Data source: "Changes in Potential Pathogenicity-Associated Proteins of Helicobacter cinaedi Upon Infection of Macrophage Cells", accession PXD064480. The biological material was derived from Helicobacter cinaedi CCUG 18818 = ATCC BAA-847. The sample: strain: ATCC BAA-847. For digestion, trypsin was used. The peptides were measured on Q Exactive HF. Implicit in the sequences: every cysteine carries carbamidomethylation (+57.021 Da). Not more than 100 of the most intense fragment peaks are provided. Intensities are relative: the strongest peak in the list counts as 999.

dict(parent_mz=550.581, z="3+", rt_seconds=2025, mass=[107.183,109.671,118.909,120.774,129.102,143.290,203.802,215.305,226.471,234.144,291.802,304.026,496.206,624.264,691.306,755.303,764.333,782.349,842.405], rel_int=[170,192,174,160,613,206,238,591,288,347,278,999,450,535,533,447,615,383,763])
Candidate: LNSHNESIMQDM(ox)SK
Certainty: fairly high, 90%
PTMs: oxidation on M12
Elemental formula: C65H108N20O26S2
Calculated monoisotopic mass: 1648.7185 Da
From protein: MotA/TolQ/ExbB proton channel domain-containing protein (HCBAA847_1200, A0AAI8MNA7)
Location: 454-467
Precursor neutral mass: 1648.721 Da
Stretches of unproven order: L1-I8, D11-M12, S13-K14
Explained peaks: [(129.102, "y1-H2O"), (234.144, "y2"), (496.206, "y4"), (624.264, "y5"), (691.306, "y6-CH4SO"), (755.303, "y6"), (764.333, "b7-H2O")]